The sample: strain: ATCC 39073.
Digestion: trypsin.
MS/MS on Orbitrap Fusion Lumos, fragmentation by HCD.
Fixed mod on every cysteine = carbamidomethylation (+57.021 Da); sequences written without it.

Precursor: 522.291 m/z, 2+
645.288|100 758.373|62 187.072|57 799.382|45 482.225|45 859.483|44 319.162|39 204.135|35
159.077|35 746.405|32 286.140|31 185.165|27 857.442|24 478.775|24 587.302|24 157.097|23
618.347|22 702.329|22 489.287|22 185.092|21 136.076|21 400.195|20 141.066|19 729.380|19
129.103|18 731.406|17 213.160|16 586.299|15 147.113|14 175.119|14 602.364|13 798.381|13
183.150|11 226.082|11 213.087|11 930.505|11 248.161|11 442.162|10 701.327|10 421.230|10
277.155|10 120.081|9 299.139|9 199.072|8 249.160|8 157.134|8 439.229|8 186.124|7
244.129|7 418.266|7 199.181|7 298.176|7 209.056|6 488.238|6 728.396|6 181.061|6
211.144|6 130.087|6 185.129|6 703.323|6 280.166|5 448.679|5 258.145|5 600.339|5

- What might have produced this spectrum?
  SPLQEAGLTK
Confidence: near certain
Alternative assignments: none close

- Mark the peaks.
  y1 147.11
y2 248.16
y4 418.27
y6 618.35
y7 746.41
y8 859.48
y9++ 478.78
b2 185.09
b3 298.18
y1-H2O 129.10
y1-NH3 130.09
y6-H2O 600.34
y7-H2O 728.40
y7-NH3 729.38
b3-H2O 280.17
a2 157.10
Probably co-isolated: GEVIYYDGK/2 at m/z 522.26, with b2 187.07, y2 204.14, b3 286.14, y3 319.16, y4 482.23, y5 645.29, y6 758.37, y7 857.44